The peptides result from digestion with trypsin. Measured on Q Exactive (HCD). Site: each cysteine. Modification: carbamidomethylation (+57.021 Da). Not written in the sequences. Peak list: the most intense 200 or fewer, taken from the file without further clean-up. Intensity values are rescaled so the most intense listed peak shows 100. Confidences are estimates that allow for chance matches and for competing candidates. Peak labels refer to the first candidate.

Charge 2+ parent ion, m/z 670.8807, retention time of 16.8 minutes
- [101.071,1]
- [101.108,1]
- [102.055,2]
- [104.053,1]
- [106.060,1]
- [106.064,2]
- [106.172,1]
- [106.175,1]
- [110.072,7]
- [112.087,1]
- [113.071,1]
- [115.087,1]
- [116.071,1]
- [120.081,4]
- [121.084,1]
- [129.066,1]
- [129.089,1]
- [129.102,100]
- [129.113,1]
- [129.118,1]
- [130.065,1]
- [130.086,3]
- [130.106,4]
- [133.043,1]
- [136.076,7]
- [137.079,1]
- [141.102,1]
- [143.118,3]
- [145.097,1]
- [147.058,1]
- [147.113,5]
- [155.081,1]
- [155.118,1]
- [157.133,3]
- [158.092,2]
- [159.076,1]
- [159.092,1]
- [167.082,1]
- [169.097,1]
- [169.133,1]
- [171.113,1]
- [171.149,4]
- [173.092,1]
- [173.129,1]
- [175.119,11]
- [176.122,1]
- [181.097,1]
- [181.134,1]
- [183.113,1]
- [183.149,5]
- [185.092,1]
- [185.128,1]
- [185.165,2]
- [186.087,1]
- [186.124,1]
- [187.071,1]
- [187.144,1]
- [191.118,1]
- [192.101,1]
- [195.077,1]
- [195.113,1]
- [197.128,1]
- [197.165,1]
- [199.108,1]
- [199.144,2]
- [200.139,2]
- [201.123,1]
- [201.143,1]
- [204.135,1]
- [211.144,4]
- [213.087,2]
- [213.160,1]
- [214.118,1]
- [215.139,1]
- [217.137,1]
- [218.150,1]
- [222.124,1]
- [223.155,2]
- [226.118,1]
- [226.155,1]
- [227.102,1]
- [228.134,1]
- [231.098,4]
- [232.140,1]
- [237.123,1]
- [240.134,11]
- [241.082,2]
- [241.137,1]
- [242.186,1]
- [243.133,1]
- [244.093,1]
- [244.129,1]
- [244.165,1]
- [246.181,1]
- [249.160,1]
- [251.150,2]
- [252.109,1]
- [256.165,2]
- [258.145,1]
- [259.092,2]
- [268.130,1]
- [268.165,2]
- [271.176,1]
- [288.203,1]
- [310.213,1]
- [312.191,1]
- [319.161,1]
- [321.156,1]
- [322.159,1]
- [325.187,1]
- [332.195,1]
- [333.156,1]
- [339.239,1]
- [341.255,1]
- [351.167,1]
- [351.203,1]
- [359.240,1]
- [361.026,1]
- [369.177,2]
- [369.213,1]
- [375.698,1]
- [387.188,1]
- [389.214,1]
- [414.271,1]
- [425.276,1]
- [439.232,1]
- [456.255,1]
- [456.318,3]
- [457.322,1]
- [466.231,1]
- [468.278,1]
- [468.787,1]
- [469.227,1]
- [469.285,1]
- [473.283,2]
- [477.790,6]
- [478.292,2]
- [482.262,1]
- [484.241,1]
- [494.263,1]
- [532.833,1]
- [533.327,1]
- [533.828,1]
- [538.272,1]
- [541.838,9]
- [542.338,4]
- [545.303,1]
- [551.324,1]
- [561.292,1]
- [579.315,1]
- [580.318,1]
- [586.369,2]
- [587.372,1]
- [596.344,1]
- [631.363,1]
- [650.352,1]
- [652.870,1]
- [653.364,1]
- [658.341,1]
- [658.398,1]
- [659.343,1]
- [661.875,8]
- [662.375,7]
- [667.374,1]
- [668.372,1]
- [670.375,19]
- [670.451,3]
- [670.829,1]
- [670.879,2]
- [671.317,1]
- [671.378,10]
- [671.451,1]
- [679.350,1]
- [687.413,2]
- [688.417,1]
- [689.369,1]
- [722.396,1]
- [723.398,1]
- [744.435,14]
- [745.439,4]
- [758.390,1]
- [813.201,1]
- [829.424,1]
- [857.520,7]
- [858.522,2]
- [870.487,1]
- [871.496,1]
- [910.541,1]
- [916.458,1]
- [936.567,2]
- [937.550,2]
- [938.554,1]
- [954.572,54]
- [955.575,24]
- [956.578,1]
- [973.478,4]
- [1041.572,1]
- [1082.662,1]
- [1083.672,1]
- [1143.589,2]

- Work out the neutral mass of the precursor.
  Neutral mass: 1339.747 Da; formula: (m/z − 1.00728) × 2.

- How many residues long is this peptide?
  Residue count: 12.

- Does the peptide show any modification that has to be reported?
  No reportable modification.

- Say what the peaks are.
  101.108 imm(K)
102.055 a1
112.087 imm(R-NH3)
129.113 imm(R)
158.092 y1-NH3
175.119 y1
176.122 y1 isotope
231.098 a2
241.082 b2-H2O
259.092 b2
268.165 internal PLG
271.176 y2-NH3
288.203 y2
319.161 b6-NH3^2
339.239 internal KPL
359.240 y3
369.177 b3-H2O
369.213 internal PLGT
387.188 b3
456.255 y4-NH3
466.231 b4-H2O
468.278 internal EKPL
468.787 y9-H2O^2
469.285 y9-H2O^2 isotope
473.283 y4
477.790 y9^2
478.292 y9^2 isotope
484.241 b4
532.833 y10-H2O^2
533.327 y10-NH3^2
541.838 y10^2
542.338 y10^2 isotope
579.315 b5-H2O
580.318 b5-H2O isotope
586.369 y5
587.372 y5 isotope
596.344 internal PLGTLN
661.875 parent-H2O^2
662.375 parent-H2O^2 isotope
670.879 parent^2
687.413 y6
688.417 y6 isotope
744.435 y7
745.439 y7 isotope
857.520 y8
858.522 y8 isotope
936.567 y9-H2O
937.550 y9-NH3
938.554 y9-NH3 isotope
954.572 y9
955.575 y9 isotope
956.578 y9 2nd isotope
1082.662 y10
1083.672 y10 isotope

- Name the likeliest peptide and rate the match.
    EEKPLGTLNAIR (0.99)
Apparently also in the isolation window: VVGIGSAGNNALNR, 2+, precursor 671.36. Ions: b2 199.144, b3 256.165, y7 758.390, y8 829.424, y9 916.458, y10 973.478, y12 1143.589